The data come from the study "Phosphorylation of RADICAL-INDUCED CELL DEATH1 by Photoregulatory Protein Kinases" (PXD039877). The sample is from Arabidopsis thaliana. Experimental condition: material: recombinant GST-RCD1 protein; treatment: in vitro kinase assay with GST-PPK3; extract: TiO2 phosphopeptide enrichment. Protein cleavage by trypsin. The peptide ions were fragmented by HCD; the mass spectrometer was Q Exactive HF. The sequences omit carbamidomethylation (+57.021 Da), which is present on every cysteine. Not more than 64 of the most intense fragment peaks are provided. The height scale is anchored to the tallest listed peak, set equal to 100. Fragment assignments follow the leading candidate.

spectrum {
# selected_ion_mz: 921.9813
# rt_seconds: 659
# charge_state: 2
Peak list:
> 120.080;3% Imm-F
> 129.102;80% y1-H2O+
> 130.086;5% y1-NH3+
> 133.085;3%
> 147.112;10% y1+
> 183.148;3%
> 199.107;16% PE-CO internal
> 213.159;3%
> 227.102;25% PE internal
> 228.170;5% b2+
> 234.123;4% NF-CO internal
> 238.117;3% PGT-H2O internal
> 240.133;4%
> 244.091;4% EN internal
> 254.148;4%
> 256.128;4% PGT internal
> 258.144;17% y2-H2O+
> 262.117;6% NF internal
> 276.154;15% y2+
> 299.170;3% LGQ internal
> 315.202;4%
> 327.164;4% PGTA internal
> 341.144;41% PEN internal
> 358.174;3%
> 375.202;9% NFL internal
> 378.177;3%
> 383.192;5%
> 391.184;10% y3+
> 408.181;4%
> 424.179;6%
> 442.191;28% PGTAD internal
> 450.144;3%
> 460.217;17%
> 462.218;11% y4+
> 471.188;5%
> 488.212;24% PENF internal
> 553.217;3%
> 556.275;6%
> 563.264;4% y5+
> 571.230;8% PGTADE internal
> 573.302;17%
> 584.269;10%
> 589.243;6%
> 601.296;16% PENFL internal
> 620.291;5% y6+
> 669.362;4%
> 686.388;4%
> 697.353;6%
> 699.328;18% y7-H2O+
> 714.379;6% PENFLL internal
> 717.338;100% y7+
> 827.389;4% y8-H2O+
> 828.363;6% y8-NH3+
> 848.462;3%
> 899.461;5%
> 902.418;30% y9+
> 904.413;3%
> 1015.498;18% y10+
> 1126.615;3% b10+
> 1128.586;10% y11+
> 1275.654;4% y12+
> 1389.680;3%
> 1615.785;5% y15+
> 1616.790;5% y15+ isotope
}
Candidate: VKPENFLLGQPGTADEK (confidence 99%)
Modifications: none | Chemical formula: C82H131N21O27 | Precursor error: -2.3 ppm | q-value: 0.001 | Precursor neutral mass: 1841.948 Da | Order not fixed by the main ion series: V1-K2, P3-N5, G9-Q10